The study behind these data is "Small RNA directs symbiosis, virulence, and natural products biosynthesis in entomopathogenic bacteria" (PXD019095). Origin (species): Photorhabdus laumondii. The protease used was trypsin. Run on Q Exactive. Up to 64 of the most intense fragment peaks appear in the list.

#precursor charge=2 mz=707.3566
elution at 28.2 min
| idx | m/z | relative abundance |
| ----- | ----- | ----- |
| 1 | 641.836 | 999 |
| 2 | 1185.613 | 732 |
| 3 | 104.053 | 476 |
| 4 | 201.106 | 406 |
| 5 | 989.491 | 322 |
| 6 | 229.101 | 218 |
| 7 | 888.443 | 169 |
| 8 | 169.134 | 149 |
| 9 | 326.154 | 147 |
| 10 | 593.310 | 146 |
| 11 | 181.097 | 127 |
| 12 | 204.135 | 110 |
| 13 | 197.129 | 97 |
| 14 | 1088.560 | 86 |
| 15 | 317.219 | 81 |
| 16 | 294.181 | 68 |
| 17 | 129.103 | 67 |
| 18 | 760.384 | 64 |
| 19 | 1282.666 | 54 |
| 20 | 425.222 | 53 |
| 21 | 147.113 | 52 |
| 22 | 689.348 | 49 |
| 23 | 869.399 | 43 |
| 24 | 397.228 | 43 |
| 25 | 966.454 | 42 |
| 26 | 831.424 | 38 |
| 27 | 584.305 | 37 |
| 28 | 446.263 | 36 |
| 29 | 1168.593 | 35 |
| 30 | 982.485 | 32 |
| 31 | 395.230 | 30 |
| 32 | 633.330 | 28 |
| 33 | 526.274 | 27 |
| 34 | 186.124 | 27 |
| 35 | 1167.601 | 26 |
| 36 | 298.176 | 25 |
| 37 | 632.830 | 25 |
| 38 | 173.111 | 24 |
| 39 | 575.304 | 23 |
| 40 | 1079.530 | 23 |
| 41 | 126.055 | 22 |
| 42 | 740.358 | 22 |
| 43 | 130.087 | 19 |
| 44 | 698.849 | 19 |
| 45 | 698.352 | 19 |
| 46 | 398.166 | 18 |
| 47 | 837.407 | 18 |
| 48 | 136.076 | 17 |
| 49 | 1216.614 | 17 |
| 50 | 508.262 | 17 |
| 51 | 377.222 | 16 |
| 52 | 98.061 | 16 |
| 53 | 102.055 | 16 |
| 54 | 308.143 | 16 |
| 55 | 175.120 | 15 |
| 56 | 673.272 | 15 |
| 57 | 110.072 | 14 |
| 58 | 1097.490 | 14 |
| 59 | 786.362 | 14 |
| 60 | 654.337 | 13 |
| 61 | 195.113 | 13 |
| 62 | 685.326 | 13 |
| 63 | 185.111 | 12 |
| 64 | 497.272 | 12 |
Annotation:
imm E: 102.055
imm M: 104.053
y1-H2O: 129.103
y1-NH3: 130.087
y1: 147.113
internal PV-CO: 169.134
y2-H2O: 186.124
internal PP: 195.113
internal PV: 197.129
a2: 201.106
y2: 204.135
b2: 229.101
internal PPV: 294.181
internal PVT: 298.176
b3-H2O: 308.143
y3: 317.219
b3: 326.154
internal PPVT: 395.230
a4: 397.228
b4: 425.222
y4: 446.263
internal PVTGAA: 497.272
b5-H2O: 508.262
b5: 526.274
y5: 575.304
y12-H2O^2+: 584.305
y12^2+: 593.310
y13-H2O^2+: 632.830
y13-H2O^2+ isotope: 633.330
y13^2+: 641.836
y6: 689.348
precursor-H2O^2+: 698.352
precursor-NH3^2+: 698.849
y7: 760.384
y8: 831.424
y9: 888.443
y10: 989.491
y11: 1088.560
b11: 1097.490
y12-H2O: 1167.601
y12-NH3: 1168.593
y12: 1185.613
y13: 1282.666
Candidates, best first:
- MPPVTGAANEELGK (99%)
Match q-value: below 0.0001; Protein match: Protein-export membrane protein SecF (secF, A0A6L9JJV5); Neutral mass: 1412.699 Da; Order taken from the database: none